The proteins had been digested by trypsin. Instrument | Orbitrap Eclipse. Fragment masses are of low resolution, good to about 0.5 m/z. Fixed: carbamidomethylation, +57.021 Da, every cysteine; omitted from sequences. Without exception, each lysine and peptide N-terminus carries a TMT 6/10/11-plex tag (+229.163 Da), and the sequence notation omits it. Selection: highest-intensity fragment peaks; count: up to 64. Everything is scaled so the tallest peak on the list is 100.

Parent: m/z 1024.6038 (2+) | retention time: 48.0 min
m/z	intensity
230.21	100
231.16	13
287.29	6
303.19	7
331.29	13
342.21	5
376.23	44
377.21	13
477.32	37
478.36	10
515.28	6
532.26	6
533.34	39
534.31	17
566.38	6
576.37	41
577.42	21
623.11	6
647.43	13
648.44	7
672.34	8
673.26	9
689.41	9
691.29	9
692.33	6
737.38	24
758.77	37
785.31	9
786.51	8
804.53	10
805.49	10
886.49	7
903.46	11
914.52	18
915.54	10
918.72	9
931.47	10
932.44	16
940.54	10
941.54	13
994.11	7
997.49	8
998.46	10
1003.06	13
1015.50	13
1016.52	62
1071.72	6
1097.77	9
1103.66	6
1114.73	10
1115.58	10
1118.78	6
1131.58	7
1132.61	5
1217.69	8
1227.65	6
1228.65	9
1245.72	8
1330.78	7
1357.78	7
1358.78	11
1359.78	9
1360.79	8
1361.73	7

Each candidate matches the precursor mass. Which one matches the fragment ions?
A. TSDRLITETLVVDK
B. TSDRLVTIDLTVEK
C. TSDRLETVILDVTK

The peptide is TSDRLETVILDVTK (C).

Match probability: 99%
Assigned peaks: y1+ at 376.23, y2+ at 477.32, y3+ at 576.37, y4+ at 691.29, y5+ at 804.53, y7+ at 1016.52, y10+ at 1359.78, y11++ at 758.77, b1+ at 331.29, b3+ at 533.34, b4+ at 689.41, b6+ at 931.47, b8+ at 1131.58, b8++ at 566.38, b10+ at 1357.78, y9-H2O+ at 1228.65, b3-H2O+ at 515.28, b4-NH3+ at 672.34, b5-NH3+ at 785.31, b6-NH3+ at 914.52, b9-NH3+ at 1227.65, a1+ at 303.19, a6+ at 903.46, a8+ at 1103.66, y1+ M+1 at 377.21, y2+ M+1 at 478.36, b3+ M+1 at 534.31, y3+ M+1 at 577.42, b6-NH3+ M+1 at 915.54, b8+ M+1 at 1132.61, y10+ M+1 at 1360.79